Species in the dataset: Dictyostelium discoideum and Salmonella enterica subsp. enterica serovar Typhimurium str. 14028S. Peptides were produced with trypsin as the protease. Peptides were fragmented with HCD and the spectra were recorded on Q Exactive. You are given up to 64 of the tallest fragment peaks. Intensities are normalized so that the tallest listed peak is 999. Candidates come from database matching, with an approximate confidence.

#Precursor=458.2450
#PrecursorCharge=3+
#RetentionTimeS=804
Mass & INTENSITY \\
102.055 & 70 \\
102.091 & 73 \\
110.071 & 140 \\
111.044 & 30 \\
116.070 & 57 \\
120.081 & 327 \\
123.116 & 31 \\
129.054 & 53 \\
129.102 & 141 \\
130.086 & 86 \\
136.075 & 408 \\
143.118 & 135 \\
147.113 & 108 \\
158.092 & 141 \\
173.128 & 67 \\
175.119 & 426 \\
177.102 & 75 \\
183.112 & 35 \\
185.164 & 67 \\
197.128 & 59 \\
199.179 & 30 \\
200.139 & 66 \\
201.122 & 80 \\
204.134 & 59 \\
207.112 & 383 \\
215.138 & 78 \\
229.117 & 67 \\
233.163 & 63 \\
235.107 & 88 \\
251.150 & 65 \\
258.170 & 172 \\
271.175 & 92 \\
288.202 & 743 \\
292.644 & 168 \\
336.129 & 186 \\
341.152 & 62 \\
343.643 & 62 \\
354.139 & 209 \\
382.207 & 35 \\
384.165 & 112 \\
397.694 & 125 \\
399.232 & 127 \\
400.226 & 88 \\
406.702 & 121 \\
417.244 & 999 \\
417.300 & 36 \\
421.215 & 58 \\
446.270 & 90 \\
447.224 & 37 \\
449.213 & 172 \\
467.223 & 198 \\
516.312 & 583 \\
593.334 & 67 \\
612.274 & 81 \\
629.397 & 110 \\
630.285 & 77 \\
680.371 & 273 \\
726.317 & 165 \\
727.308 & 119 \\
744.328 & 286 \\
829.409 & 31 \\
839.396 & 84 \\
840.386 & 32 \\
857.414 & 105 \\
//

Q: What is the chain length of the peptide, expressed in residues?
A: Residue count: 11.

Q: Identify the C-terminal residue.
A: Arginine, i.e. R.

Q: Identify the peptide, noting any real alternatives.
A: ESHLYNLVEIR (0.99)

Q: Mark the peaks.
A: [(102.06, "a1"), (110.07, "imm H"), (136.08, "imm Y"), (158.09, "y1-NH3"), (175.12, "y1"), (201.12, "VE-CO internal"), (229.12, "VE internal"), (251.15, "HL internal"), (271.18, "y2-NH3"), (288.20, "y2"), (336.13, "b3-H2O"), (354.14, "b3"), (399.23, "y3-H2O"), (417.24, "y3"), (449.21, "b4-H2O"), (467.22, "b4"), (516.31, "y4"), (612.27, "b5-H2O"), (629.40, "y5"), (630.29, "b5"), (726.32, "b6-H2O"), (727.31, "b6-NH3"), (744.33, "b6"), (839.40, "b7-H2O"), (840.39, "b7-NH3"), (857.41, "b7")]

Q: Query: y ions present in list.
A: y1, y2, y3, y4 and y5.